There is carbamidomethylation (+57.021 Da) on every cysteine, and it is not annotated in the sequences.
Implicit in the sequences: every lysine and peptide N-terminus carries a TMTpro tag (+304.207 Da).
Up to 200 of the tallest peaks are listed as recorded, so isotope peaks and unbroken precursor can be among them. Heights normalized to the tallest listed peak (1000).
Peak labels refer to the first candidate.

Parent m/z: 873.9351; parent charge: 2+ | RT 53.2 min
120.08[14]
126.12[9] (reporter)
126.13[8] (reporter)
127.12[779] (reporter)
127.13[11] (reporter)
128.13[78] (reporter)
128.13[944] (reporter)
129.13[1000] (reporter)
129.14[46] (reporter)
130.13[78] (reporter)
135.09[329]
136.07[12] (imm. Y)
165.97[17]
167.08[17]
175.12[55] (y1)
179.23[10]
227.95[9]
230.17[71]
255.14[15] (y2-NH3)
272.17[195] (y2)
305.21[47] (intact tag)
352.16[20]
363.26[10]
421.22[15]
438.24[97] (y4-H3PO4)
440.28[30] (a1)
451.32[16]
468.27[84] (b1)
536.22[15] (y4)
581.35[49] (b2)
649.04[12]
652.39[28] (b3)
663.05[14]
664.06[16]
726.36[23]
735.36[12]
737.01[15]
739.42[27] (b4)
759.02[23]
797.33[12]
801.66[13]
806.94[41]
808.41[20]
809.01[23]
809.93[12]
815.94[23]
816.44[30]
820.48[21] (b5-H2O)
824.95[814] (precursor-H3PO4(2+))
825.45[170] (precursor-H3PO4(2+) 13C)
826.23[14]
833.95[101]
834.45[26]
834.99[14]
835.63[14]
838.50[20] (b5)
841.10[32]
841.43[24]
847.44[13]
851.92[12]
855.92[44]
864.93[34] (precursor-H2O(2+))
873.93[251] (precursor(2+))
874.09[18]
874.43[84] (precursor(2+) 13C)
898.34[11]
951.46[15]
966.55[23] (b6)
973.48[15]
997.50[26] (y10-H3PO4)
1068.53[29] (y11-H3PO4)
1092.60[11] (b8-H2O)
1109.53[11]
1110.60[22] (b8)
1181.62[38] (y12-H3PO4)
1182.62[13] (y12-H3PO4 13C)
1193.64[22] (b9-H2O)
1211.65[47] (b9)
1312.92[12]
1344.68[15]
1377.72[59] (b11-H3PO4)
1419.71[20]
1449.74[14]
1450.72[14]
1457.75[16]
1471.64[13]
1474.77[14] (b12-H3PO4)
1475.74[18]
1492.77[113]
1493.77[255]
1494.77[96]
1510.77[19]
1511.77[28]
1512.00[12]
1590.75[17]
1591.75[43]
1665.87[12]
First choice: YIASVQGSTPS[Phospho]PR - 99%
Modified residues: phosphorylation on S11
Intensity explained: 74%
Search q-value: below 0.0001
Neutral mass: 1745.856 Da
Stretches of unproven order: G7-S8, P10-S11

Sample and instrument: Species in the dataset: Homo sapiens and Bos taurus. Recorded for this sample: strain: Expi293; material: cell line tryptic peptides; treatment: pooled quench conditions; extract: phosphopeptide enriched (Zr IMAC); pooled channels: Tris, hydroxylamine, methylamine quench. enzyme=trypsin. Measured on Orbitrap Ascend (HCD).